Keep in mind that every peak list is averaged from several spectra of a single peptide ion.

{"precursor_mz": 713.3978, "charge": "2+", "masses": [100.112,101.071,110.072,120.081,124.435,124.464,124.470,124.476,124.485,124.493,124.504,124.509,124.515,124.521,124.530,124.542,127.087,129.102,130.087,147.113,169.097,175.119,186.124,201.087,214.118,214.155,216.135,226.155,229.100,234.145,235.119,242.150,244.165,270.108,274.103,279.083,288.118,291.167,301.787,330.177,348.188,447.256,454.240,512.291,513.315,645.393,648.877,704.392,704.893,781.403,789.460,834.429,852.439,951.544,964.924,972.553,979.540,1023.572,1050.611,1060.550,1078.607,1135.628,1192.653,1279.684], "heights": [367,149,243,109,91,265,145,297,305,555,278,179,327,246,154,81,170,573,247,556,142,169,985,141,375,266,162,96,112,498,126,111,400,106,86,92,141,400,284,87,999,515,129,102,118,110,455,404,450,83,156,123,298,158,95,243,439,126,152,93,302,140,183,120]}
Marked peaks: 147.11 -> y1 | 234.15 -> y2 | 291.17 -> y3 | 348.19 -> y4 | 447.26 -> y5 | 645.39 -> y7 | 972.55 -> y10 | 648.88 -> y13 2+ | 454.24 -> b4 | 781.40 -> b7 | 852.44 -> b8 | 979.54 -> b9 | 1078.61 -> b10 | 1135.63 -> b11 | 1192.65 -> b12 | 1279.68 -> b13 | 129.10 -> y1-H2O | 130.09 -> y1-NH3 | 216.14 -> y2-H2O | 330.18 -> y4-H2O | 834.43 -> b8-H2O | 951.54 -> a9 | 1050.61 -> a10 | 704.39 -> p-H2O 2+ | 169.10 -> internal PA | 214.12 -> internal VGG | 229.10 -> internal PM | 704.89 -> p-H2O 2+ 13C
Match: EPARPMVAI(+14.02)VGGSK
Estimated probability: 99%
Also possible: none
Modifications: methylation on I9
Calculated mass: 1424.7810 Da
Backbone bonds with an ion: 9 of 13
Stretches of unproven order: P2-R4, P5-V7

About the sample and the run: The sample was obtained from Escherichia coli. Precursors were fragmented using HCD.